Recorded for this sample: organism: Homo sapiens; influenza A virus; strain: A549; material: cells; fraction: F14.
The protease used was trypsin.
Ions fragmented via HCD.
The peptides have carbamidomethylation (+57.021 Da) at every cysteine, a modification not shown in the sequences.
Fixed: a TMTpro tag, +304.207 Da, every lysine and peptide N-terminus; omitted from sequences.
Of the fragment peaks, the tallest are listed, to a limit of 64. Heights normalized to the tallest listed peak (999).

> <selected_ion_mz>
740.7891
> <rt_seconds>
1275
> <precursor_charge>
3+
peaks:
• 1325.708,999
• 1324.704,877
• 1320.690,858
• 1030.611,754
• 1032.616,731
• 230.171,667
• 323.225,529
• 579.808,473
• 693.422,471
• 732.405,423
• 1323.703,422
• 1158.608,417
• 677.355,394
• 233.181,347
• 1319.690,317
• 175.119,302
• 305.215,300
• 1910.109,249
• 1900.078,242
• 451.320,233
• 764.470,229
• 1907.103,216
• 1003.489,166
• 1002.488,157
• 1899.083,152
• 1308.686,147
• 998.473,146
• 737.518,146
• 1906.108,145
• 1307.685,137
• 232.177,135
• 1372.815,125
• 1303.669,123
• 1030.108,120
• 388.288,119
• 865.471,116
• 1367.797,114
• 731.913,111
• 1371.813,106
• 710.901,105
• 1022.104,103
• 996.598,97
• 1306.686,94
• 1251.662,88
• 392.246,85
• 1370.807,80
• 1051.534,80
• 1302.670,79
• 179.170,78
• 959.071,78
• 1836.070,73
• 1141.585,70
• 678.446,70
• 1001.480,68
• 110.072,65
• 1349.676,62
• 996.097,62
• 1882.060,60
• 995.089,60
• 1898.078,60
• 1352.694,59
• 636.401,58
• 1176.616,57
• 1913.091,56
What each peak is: y1 +K (451.320), y3 +GQ (636.401), y4 +G (693.422), y6 +GD (865.471), y8 +GE (1051.534), b1 +K (737.518), b4^2+ +KGE (678.446), b6^2+ +GD (764.470), intact tag (305.215)
Rank 1: KKGEGDGGQK 90%
Formula: C72[13C]28H170N18[15N]8O28 | Matched intensity: 12% | Source protein: Chromodomain-helicase-DNA-binding protein 3 (CHD3, Q12873) | Protein positions: 119-128 | Stretches of unproven order: G3-E4, G5-D6, G8-Q9